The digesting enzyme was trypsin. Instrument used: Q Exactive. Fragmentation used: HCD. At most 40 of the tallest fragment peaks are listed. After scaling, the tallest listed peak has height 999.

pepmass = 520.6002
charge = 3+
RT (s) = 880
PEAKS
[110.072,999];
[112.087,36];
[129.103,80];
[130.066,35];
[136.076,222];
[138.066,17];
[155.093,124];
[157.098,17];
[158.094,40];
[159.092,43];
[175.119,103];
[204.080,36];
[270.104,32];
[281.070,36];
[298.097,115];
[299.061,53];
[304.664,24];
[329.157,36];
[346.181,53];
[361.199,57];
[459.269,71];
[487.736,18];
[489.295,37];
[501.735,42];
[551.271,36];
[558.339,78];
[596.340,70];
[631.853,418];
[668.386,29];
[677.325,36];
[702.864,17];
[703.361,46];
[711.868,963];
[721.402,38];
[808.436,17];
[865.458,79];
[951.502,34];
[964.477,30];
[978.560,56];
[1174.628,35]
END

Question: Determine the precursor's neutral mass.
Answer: Subtract 1.00728 from the m/z and multiply the result by 3: 1558.779 Da.

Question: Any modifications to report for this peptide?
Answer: Yes: carbamidomethylation on C2.

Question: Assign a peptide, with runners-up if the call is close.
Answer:
1. HC(cam)AGRLGSYVINGR: 99%

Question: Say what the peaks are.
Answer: immonium H (110.072); immonium R-17 (112.087); immonium Y (136.076); y1-17 (158.094); y1 (175.119); a2 (270.104); b2 (298.097); y3-17 (329.157); y3 (346.181); y6^2 (361.199); y4 (459.269); b9^2 (501.735); b10^2 (551.271); y5 (558.339); y11^2 (596.340); y12^2 (631.853); b6-18 (677.325); y13-18^2 (702.864); y13-17^2 (703.361); y13^2 (711.868); y6 (721.402); y7 (808.436); y8 (865.458); y11-17 (1174.628)

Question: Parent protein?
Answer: Prolyl hydroxylase EGLN2 (EGLN2, Q96KS0), residues 266 to 279.

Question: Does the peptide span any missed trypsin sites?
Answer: Missed after R5; count 1.

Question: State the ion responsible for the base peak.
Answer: The annotation at m/z 110.072 is immonium H, which stands for the immonium ion of histidine.